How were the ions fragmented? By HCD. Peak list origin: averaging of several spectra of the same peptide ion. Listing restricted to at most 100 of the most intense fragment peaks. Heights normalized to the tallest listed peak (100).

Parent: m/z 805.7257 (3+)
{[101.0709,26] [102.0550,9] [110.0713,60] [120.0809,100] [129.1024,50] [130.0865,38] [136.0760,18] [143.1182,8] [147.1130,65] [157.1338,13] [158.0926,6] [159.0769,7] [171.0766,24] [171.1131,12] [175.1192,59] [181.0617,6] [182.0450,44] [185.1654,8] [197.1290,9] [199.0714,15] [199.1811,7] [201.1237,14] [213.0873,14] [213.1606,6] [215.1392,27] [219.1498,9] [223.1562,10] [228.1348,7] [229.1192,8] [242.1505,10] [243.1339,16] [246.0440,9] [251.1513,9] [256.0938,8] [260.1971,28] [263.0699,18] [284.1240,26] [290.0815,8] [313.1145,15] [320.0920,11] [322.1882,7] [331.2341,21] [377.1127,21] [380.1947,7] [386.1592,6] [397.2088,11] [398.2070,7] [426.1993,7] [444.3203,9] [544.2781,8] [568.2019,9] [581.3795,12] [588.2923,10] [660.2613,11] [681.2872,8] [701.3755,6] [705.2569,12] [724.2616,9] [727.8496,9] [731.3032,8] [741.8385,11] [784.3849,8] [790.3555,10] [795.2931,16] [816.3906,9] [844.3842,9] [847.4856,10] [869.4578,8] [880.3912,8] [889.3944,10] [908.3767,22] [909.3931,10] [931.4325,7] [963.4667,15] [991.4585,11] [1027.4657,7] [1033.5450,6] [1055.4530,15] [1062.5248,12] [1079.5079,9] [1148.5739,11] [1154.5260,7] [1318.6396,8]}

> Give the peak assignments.
102.0550 -> Imm-E, 110.0713 -> Imm-H, 120.0809 -> Imm-F, 129.1024 -> y1-H2O, 130.0865 -> y1-NH3, 147.1130 -> y1, 199.0714 -> b2-CH4SO, 228.1348 -> internal GGL, 256.0938 -> b3-CH4SO, 260.1971 -> y2, 263.0699 -> b2, 313.1145 -> b4-CH4SO, 320.0920 -> b3, 322.1882 -> internal HIA, 331.2341 -> y3, 377.1127 -> b4, 380.1947 -> internal EHI, 426.1993 -> b5-CH4SO, 444.3203 -> y4, 581.3795 -> y5, 660.2613 -> b7-CH4SO, 724.2616 -> b7, 731.3032 -> b8-CH4SO, 784.3849 -> parent-CH4SO+++, 795.2931 -> b8, 844.3842 -> b16-H2O++, 847.4856 -> y7, 880.3912 -> a9, 908.3767 -> b9, 909.3931 -> b9 isotope, 991.4585 -> b10-CH4SO, 1027.4657 -> a10, 1033.5450 -> y9, 1055.4530 -> b10, 1148.5739 -> y10, 1154.5260 -> b11, 1318.6396 -> b13-CH4SO

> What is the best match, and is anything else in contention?
DM[Oxidation]GGLPDALFVIDADHEHIAIK and a sodium ion in place of a proton (+21.982 Da), position not fixed by the fragments
ID confidence: 99%

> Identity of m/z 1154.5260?
For m/z 1154.5260, the assignment is b11: the first 11 residues (DMGGLPDALFV), charge 1+.